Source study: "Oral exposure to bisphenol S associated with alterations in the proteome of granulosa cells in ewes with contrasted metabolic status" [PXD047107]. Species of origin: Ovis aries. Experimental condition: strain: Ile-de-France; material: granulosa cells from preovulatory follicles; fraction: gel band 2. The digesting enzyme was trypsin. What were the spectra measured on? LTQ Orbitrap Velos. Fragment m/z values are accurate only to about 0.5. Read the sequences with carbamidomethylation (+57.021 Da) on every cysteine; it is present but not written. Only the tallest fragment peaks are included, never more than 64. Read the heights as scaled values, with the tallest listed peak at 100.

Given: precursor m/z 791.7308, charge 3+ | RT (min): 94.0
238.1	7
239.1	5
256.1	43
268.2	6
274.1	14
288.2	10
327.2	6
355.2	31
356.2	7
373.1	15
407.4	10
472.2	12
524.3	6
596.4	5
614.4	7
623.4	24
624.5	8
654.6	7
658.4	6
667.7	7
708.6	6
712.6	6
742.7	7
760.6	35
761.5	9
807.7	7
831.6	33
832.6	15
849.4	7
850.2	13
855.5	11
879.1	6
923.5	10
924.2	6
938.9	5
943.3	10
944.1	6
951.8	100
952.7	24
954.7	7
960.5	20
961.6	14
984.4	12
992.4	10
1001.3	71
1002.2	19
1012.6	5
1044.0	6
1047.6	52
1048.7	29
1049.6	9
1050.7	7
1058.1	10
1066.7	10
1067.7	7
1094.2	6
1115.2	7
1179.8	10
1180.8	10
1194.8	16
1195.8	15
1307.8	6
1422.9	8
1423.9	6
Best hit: DASVVGFFKDLFSEAHSEFLK
How sure: 0.99
Other contenders: none in contention
Modifications: none; Elemental formula: C111H161N25O33; Cleavages seen: 14 of 20; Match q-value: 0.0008; Neutral mass: 2372.171 Da; Order not shown by the fragments: D1-A2, G6-F7, F8-K9, S17-E18, F19-K21
Assignments: 407.4: y3, 623.4: y5, 760.6: y6, 831.6: y7, 960.5: y8, 1047.6: y9, 524.3: y9++, 1194.8: y10, 1307.8: y11, 654.6: y11++, 1422.9: y12, 849.4: y14++, 951.8: y16++, 1001.3: y17++, 1094.2: y19++, 274.1: b3, 373.1: b4, 472.2: b5, 1066.7: b10, 1179.8: b11, 807.7: b15++, 984.4: b18++, 256.1: b3-H2O, 355.2: b4-H2O, 658.4: b7-H2O, 356.2: b4-H2O M+1, 624.5: y5 M+1, 761.5: y6 M+1, 832.6: y7 M+1, 961.6: y8 M+1, 1048.7: y9 M+1, 1067.7: b10 M+1, 1423.9: y12 M+1